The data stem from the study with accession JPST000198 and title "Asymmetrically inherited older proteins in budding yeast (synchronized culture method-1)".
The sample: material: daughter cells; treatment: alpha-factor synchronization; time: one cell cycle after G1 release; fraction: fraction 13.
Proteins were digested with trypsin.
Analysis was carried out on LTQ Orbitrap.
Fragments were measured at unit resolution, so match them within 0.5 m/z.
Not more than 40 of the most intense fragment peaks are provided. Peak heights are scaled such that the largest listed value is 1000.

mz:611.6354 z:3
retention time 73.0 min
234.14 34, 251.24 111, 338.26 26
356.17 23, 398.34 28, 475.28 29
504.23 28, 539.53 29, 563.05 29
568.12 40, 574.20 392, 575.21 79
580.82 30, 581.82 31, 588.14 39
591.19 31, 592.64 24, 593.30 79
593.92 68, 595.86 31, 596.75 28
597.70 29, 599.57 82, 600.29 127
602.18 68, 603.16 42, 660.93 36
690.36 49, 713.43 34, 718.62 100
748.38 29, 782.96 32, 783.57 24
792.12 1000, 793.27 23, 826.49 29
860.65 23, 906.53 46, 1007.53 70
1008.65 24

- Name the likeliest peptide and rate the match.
  IHFDSLITSESQHYR
Certainty: almost certain

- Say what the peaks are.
  792.12 = y13^2+; 574.20 = y14^3+; 600.29 = b5; 251.24 = b2; 718.62 = y12^2+; 1007.53 = y8; 690.36 = y5; 906.53 = y7; 660.93 = y11^2+; 713.43 = b6; 748.38 = b13^2+; 475.28 = y3; 826.49 = b7; 504.23 = y8^2+; 398.34 = b3; 338.26 = y2; 1008.65 = y8 isotope; 860.65 = y14^2+